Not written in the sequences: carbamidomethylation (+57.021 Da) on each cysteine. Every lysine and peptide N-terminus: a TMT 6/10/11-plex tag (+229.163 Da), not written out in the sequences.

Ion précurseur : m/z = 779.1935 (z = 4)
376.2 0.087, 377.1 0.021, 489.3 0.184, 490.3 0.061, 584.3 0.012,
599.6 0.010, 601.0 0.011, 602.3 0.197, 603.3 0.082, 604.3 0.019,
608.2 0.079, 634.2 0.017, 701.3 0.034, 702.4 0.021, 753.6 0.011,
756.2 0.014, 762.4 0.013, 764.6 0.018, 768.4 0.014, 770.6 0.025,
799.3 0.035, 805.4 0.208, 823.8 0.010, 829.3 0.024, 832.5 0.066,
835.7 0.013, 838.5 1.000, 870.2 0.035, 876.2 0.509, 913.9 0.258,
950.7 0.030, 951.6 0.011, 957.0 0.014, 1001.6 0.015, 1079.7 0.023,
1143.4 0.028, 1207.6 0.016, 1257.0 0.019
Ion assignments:
| m/z | ion |
|---|---|
| 376.2 | y1 |
| 489.3 | y2 |
| 602.3 | y3 |
| 701.3 | y4 |
| 950.7 | y12++ |
| 1143.4 | b16++ |
| 838.5 | b6-H2O |
| 377.1 | y1 isotope |
| 490.3 | y2 isotope |
| 603.3 | y3 isotope |
Sequence: ALDTLLEQTPKEDDEQQVIIK
Est. probability: 90%
Alternatives: none in contention
Modifications: only the fixed ones; Molecular formula: C129[13C]12H236N29[15N]3O45; Theoretical neutral mass: 3112.7476 Da; Mass error: -0.9 ppm; Bond coverage: 6 of 20; Species: Mus musculus

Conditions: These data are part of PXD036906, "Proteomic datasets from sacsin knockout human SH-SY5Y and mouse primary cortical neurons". Species of origin: Mus musculus. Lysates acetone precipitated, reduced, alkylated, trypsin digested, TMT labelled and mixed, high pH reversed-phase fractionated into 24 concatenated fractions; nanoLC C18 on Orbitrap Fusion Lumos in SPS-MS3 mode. The digest was prepared with trypsin. Method used for fragmentation: CID. MS2 resolution: low (0.5 m/z tolerance).